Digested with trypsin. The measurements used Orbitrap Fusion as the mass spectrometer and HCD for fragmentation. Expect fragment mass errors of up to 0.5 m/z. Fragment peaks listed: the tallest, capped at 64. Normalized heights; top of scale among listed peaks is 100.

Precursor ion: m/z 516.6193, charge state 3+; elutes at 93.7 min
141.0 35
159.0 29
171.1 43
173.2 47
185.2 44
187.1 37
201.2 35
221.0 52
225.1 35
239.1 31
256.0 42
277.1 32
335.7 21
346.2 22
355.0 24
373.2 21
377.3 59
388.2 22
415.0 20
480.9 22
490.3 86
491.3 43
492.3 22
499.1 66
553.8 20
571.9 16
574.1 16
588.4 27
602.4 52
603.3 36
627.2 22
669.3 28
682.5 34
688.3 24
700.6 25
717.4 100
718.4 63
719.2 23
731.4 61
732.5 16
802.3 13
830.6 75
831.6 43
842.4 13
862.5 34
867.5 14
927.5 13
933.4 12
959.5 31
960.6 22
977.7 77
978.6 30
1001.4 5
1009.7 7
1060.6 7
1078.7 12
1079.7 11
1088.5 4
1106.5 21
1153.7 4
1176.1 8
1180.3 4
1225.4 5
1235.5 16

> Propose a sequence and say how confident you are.
GTDVPTFINILTTR (0.99)

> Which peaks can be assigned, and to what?
377.3 [y3], 490.3 [y4], 717.4 [y6], 830.6 [y7], 977.7 [y8], 1078.7 [y9], 588.4 [y10(2+)], 159.0 [b2], 373.2 [b4], 1060.6 [y9-18], 927.5 [b9-18], 1153.7 [b11-18], 831.6 [y7 13C], 978.6 [y8 13C]

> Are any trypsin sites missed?
Missed sites: 0.

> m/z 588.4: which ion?
m/z 588.4 represents y10(2+), namely the last 10 residues (PTFINILTTR), charge 2+.

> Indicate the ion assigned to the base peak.
Ion: y6. m/z: 717.4. Corresponds to the last 6 residues (NILTTR), charge 1+.

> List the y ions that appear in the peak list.
y3, y4, y6, y7, y8, y9 and y10.